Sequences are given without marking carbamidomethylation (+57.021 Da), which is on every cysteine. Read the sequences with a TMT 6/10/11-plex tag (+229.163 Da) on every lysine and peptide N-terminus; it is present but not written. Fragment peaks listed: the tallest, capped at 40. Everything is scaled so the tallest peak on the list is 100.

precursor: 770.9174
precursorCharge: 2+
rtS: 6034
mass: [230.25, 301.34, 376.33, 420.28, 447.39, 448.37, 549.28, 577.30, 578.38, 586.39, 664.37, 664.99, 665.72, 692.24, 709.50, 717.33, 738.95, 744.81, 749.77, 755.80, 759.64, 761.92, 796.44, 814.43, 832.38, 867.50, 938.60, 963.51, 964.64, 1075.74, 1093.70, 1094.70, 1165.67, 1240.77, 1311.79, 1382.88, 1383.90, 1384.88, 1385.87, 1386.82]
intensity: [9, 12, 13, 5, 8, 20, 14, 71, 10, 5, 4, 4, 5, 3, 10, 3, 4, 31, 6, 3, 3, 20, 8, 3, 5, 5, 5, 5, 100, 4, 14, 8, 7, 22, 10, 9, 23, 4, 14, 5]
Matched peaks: 376.33 -> y1; 447.39 -> y2; 709.50 -> y4; 796.44 -> y5; 867.50 -> y6; 964.64 -> y7; 1093.70 -> y8; 1240.77 -> y9; 301.34 -> b1; 448.37 -> b2; 577.30 -> b3; 963.51 -> b7; 1165.67 -> b9; 1075.74 -> y8-H2O; 814.43 -> b6-H2O; 420.28 -> a2; 549.28 -> a3; 761.92 -> precursor-H2O 2+
Top hit: AFEPASMMAK, probability 0.99
Mods: only the fixed ones
Molecular formula: C63[13C]8H115N13[15N]2O18S2
Precursor mass error: +0.5 ppm
Explained intensity: 66%
Cleavages seen: 9 of 9
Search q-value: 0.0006
Taxon: Paratrimastix pyriformis
Precursor neutral mass: 1539.820 Da
Residues whose order the peaks leave open: none

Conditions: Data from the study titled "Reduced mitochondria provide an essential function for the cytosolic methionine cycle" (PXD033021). The sample analysed here came from Paratrimastix pyriformis. The study maps the subcellular proteome of the free-living anaerobic flagellate Paratrimastix pyriformis, which has reduced mitochondria, using LOPIT. Differential centrifugation fractions were TMT-labelled, pooled into one multiplex and split into high-pH reversed-phase fractions, to assign proteins to organelles including those of one-carbon folate metabolism. Experimental condition: material: cells; tmt channels: differential centrifugation subcellular fractions (LOPIT). Protease used: trypsin. Measured on Orbitrap Fusion (CID). Fragment tolerance: 0.5 m/z.